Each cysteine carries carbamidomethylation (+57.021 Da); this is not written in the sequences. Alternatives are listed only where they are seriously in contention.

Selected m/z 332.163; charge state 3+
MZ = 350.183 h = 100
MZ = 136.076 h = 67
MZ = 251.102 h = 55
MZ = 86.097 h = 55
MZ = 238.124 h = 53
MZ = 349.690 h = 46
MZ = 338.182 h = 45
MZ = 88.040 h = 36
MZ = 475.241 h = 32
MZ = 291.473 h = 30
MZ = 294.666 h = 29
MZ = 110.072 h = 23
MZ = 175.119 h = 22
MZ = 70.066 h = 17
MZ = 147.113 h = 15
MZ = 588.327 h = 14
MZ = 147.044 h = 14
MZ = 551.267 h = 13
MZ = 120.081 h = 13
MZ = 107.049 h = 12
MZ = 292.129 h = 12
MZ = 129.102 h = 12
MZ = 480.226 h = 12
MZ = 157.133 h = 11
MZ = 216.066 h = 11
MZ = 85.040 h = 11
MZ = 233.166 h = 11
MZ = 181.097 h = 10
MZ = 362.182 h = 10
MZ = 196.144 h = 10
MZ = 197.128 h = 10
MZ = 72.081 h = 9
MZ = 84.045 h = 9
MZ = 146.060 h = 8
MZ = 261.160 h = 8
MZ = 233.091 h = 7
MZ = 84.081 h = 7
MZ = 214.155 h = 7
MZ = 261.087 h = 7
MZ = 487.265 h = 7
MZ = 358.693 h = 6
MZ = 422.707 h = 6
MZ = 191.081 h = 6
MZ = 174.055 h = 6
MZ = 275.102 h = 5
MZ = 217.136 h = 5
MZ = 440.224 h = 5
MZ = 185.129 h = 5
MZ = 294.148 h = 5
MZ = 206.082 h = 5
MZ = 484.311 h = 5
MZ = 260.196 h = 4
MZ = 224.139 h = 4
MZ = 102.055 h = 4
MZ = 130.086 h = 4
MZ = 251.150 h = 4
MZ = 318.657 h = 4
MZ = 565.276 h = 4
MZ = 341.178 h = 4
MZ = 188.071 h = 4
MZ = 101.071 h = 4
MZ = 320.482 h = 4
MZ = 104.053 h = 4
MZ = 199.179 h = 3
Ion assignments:
y1	175.119
y2	338.182
y3	475.241
y3++	238.124
y4	588.327
y4++	294.666
y5++	358.693
y6++	440.224
y5-NH3++	350.183
b2-H2O	261.087
a1	88.040
a2	251.102
int LH	251.150
int YQ	292.129
immonium Q-NH3	84.045
immonium L/I	86.097
immonium Q	101.071
immonium H	110.072
immonium Y	136.076
First choice: DYQLHYR
Estimated confidence: confident
Mods: none; Theoretical neutral mass: 993.4668 Da; Backbone bonds with an ion: 6 of 6

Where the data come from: Taxonomy: Psylliodes chrysocephalus. Sample details: material: whole body, adult females (pool of 4). Protease for the digest: trypsin. Note that the data were acquired on Q Exactive with HCD fragmentation.